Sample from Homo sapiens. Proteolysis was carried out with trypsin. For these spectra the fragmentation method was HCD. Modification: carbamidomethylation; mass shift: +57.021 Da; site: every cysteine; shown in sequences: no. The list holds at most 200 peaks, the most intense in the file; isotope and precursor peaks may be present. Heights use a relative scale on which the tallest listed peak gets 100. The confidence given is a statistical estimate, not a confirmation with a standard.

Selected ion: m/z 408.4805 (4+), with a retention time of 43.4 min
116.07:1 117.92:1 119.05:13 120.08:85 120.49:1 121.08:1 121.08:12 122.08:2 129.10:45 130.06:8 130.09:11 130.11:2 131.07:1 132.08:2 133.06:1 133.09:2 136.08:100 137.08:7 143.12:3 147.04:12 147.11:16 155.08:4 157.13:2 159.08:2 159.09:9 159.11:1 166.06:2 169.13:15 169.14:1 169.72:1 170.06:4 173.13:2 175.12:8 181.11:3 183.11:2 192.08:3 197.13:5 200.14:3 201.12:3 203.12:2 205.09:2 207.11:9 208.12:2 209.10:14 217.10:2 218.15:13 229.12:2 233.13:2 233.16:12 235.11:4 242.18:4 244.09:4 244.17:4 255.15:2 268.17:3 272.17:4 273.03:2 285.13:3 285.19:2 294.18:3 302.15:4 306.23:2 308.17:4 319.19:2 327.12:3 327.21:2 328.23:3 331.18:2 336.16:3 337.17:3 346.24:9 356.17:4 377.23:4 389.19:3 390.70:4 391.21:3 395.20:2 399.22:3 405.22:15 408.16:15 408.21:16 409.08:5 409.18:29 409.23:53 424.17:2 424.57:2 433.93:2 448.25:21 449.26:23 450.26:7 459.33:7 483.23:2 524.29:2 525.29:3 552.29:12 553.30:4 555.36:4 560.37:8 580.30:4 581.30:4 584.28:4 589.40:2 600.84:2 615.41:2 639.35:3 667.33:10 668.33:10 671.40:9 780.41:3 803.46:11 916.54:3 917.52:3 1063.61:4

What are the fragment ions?
147.11 (y1), 218.15 (y2), 346.24 (y3), 459.33 (y4), 560.37 (y5), 803.46 (y7), 916.54 (y8), 1063.61 (y9), 600.84 (y10++), 424.57 (y11+++), 129.10 (y1-H2O), 130.09 (y1-NH3), 200.14 (y2-H2O), 201.12 (y2-NH3), 328.23 (y3-H2O), 272.17 (y5-NH3++), 671.40 (y6-NH3), 233.13 (a2), 169.13 (int PV-CO), 181.11 (int AH-CO), 197.13 (int PV), 209.10 (int AH), 229.12 (int ID), 242.18 (int LK), 244.09 (int DQ), 268.17 (int PVA), 285.13 (int HF), 308.17 (int VAH), 356.17 (int AHF), 405.22 (int PVAH), 552.29 (int PVAHF), 120.08 (imm F), 136.08 (imm Y), 121.08 (imm F iso1), 130.11 (y1-H2O iso1), 137.08 (imm Y iso1), 553.30 (int PVAHF iso1)

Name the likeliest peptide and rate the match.
YPVAHFIDQTLKAK
Probability correct: 99%
Not ruled out: nothing close

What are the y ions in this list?
y1, y2, y3, y4, y5, y7, y8, y9, y10 and y11.